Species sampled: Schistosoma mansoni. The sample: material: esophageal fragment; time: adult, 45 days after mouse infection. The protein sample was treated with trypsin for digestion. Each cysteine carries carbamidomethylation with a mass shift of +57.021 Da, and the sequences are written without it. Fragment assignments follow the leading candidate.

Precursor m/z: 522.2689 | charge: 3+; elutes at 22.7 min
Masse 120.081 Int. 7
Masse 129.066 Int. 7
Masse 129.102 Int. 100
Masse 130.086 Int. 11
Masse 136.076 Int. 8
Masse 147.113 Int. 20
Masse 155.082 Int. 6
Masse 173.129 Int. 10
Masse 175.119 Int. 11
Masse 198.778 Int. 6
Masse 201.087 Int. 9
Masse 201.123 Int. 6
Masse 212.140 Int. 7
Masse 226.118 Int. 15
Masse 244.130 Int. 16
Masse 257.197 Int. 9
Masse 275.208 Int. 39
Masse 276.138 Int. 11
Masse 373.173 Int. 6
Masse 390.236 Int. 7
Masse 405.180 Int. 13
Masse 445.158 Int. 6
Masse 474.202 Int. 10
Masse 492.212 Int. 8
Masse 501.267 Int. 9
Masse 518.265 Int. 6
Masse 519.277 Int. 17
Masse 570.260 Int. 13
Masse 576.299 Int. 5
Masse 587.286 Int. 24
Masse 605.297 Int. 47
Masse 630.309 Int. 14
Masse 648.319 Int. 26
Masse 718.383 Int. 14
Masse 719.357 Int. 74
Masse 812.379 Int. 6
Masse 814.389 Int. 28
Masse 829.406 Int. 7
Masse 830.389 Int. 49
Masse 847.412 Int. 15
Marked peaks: 147.113 [y1]; 275.208 [y2]; 390.236 [y3]; 519.277 [y4]; 648.319 [y5]; 719.357 [y6]; 847.412 [y7]; 276.138 [b2]; 405.180 [b3]; 518.265 [b4]; 605.297 [b5]; 718.383 [b6]; 129.102 [y1-H2O]; 130.086 [y1-NH3]; 257.197 [y2-H2O]; 501.267 [y4-H2O]; 630.309 [y5-H2O]; 830.389 [y7-NH3]; 212.140 [b2-CH4SO]; 587.286 [b5-H2O]; 829.406 [b7-NH3]; 173.129 [internal IS-CO]; 201.087 [internal AE]; 201.123 [internal IS]; 244.130 [internal DK]; 373.173 [internal EDK]; 445.158 [internal AEED]
Matches:
  M(+15.99)KEISLQAEEDKK, very strong, 99%
Modified residues: oxidation on M1
Molecular formula: C65H113N17O25S
Monoisotopic mass: 1563.7814 Da
Error: +2.2 ppm
Matched intensity: 82%
Cleavages seen: 11 of 12
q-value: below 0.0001
Neutral mass: 1563.785 Da